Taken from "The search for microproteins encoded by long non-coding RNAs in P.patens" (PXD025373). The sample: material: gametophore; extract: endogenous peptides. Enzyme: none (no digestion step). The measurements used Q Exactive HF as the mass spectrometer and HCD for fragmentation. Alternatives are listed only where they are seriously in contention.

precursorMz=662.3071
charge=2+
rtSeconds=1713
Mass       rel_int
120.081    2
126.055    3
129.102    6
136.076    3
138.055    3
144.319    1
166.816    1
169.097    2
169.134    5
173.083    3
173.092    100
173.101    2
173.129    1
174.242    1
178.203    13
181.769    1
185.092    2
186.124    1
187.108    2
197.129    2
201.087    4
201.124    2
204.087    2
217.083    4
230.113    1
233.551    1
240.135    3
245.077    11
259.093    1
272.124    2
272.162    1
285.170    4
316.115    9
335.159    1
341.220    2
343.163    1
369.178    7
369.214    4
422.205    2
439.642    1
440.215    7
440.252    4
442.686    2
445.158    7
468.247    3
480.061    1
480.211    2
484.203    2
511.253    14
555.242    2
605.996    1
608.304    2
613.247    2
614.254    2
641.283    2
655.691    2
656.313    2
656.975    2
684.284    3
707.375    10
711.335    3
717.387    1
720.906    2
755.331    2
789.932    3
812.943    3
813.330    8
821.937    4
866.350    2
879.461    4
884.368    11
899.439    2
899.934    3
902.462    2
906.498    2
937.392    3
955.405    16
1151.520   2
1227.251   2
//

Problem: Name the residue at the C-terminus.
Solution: Glycine, G.

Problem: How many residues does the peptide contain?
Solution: 14 residues.

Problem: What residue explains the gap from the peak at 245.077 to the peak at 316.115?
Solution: The step is 71.038; alanine (A) has residue mass 71.037 and matches it.

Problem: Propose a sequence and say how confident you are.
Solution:
* DEAEPAAEAAPVPG (prob. 99%)

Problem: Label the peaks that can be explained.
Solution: 173.092 -> y2, 955.405 -> b10, 511.253 -> internal PAAEAA, 884.368 -> b9, 245.077 -> b2, 316.115 -> b3, 813.330 -> b8, 440.215 -> internal PAAEA, 445.158 -> b4, 369.178 -> internal AEPA, 169.134 -> internal PV-CO, 201.087 -> internal EA, 217.083 -> a2, 440.252 -> y5, 879.461 -> y10, 369.214 -> y4, 240.135 -> internal PAA, 684.284 -> b7, 937.392 -> b10-H2O, 613.247 -> b6, 1151.520 -> b12, 169.097 -> internal PA, 197.129 -> internal PV, 272.124 -> internal AAE, 866.350 -> b9-H2O, 343.163 -> internal AAEA, 272.162 -> y3

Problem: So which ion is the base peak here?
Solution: mz=173.092; ion=y2; description=the last 2 residues (PG), charge 1+

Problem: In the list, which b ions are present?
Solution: b2, b3, b4, b6, b7, b8, b9, b10 and b12.

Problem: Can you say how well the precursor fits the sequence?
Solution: Theoretical m/z 662.3068; mass error +0.5 ppm.